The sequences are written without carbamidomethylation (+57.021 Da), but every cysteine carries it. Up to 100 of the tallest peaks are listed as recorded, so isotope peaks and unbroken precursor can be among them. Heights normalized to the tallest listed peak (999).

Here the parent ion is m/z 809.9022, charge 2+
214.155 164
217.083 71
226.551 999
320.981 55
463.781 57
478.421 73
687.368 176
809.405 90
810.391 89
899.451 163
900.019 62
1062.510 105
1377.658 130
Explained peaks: 687.37 (y7+), 899.45 (y9+), 1062.51 (y10+), 1377.66 (y13+), 214.16 (a2+)
Top hit: QISEVYPDPATAAEK - 0.90
Elemental formula: C71H111N17O26; Mass error: +0.8 ppm; Matched intensity: 33%; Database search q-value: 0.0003; Observed mass: 1617.790 Da; Stretches of unproven order: Q1-I2, S3-V5, P7-D8, P9-K15

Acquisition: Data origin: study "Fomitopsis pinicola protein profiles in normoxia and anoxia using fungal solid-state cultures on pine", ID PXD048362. Species of origin: Fomitopsis pinicola. The peptides result from digestion with trypsin. MS instrument: Orbitrap Exploris 480.